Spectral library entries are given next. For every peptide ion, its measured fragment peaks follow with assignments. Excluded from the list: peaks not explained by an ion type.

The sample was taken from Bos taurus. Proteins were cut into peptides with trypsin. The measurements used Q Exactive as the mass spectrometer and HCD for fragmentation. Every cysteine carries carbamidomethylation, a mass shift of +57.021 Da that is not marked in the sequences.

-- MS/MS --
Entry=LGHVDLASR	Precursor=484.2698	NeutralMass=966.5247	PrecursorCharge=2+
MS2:
143.118	142 a2
158.091	113 y1-NH3
175.118	446 y1
262.150	119 y2
308.170	529 b3
333.188	99 y3
399.218	999 y7^2+
409.182	168 internal GHVD
427.726	448 y8^2+
446.273	348 y4
475.753	342 parent-NH3^2+
561.300	760 y5
660.367	790 y6
Chance of being right: 99%